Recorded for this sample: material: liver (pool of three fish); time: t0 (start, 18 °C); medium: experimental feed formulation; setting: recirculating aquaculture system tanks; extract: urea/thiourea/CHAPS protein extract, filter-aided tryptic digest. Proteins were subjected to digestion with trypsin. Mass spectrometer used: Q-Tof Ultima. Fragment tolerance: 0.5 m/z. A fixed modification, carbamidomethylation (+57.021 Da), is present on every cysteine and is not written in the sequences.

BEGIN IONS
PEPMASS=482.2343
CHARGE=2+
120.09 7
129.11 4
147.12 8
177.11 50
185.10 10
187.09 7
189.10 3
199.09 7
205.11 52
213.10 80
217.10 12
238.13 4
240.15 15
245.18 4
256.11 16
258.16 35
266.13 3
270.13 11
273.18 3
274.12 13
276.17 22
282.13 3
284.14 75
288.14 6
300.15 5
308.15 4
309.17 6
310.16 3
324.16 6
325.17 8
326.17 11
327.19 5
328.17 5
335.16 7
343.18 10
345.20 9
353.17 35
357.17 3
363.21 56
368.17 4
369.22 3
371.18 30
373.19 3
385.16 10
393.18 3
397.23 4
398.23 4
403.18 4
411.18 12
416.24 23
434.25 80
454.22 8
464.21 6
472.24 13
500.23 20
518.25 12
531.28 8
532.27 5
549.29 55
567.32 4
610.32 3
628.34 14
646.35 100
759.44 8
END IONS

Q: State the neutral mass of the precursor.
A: The value is 962.454 Da, the product of (m/z − 1.00728) and 2.

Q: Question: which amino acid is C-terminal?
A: Lysine, written K.

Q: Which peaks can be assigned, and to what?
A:
120.09	imm. F
129.11	y1-H2O
147.12	y1
177.11	a2
187.09	b2-H2O
205.11	b2
258.16	y2-H2O
276.17	y2
300.15	b3-H2O
345.20	y3-H2O
363.21	y3
397.23	b4-H2O
416.24	y4-H2O
434.25	y4
531.28	y5-H2O
549.29	y5
628.34	y6-H2O
646.35	y6
759.44	y7

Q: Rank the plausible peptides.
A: GFLPDASEK
Conf.: 0.99
Also possible: none close

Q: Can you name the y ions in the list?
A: y1, y2, y3, y4, y5, y6 and y7.